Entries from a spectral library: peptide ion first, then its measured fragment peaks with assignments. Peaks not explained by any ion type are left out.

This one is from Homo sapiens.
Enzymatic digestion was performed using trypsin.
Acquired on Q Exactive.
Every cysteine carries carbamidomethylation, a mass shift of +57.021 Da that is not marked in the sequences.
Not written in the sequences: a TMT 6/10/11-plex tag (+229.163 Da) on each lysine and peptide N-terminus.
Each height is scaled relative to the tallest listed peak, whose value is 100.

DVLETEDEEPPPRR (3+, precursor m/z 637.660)
112.087;12 immonium R-NH3
158.092;15 y1-NH3
175.119;100 y1
203.103;8 int. ET-CO
213.086;12 int. ET-H2O
227.065;8 int. ED-H2O
230.170;93 cleaved tag
231.097;13 int. ET
241.081;13 int. EE-H2O
245.076;13 int. ED
259.092;9 int. EE
263.166;32 y4++
303.179;8 y5-NH3++
311.692;43 y5++
345.196;49 b1
351.213;15 int. PPR
411.245;11 y3-NH3
416.270;17 a2
428.272;14 y3
444.265;56 b2
448.265;24 int. PPPR
508.298;25 y4-NH3
525.324;26 y4
557.348;60 b3
605.349;37 y5-NH3
622.376;37 y5
658.399;10 a4
686.390;66 b4
769.429;16 b5-H2O
787.437;19 b5
916.480;8 b6
1031.506;40 b7
1160.553;14 b8
Confidence in the match: confident, 99%